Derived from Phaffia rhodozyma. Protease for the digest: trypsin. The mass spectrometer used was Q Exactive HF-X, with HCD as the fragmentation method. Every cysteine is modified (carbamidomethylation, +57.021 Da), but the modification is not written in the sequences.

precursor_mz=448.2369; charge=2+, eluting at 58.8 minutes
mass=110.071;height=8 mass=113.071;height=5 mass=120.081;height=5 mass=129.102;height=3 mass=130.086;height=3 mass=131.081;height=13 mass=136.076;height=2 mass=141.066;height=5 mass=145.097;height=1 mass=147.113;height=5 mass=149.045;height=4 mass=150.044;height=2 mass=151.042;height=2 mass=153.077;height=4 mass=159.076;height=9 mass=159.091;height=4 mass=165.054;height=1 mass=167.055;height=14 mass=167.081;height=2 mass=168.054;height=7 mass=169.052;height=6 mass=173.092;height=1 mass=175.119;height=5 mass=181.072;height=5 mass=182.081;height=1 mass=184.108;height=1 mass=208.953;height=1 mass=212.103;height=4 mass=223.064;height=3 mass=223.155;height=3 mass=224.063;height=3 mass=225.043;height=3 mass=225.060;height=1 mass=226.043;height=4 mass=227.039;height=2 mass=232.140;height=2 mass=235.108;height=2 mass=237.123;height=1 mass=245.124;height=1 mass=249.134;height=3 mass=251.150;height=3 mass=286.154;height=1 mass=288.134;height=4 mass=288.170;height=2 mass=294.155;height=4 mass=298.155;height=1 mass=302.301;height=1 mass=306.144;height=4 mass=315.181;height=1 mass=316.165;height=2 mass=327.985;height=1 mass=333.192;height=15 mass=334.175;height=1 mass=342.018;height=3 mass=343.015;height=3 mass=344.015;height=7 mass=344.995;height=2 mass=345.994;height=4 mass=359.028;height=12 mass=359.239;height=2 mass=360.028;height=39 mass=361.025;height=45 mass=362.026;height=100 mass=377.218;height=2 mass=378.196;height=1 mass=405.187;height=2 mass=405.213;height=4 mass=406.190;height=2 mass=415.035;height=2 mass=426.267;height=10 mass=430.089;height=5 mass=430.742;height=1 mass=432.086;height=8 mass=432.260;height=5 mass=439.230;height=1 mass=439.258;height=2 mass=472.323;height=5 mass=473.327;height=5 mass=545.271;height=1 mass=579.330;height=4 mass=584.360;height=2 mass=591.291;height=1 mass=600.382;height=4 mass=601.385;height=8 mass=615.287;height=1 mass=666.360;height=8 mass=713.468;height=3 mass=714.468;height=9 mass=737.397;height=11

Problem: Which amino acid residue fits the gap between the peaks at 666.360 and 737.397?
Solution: It works out to 71.037, which fits alanine (A) (residue mass 71.037).

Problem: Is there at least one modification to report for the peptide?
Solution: The answer is no.

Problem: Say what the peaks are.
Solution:
147.11  y1 +K
333.19  y2 +W
432.26  y3 +V
579.33  y4 +F
666.36  y5 +S
737.40  y6 +A
159.08  b2 +GT
129.10  y1-H2O
130.09  y1-NH3
315.18  y2-H2O
316.17  y2-NH3
141.07  b2-H2O
212.10  b3-H2O
545.27  b6-H2O
131.08  a2
439.23  precursor-H2O++
120.08  Imm-F
159.09  Imm-W

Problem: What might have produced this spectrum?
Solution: GTASFVWK (firm, 99%)

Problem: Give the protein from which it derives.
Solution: Uncharacterized conserved protein (A0A0F7SWR4), residues 59 to 66.

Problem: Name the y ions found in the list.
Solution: y1, y2, y3, y4, y5 and y6.

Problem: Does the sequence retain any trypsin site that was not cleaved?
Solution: Missed sites: 0.

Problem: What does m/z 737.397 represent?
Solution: At m/z 737.397 the ion is y6, which denotes the last 6 residues (ASFVWK), charge 1+.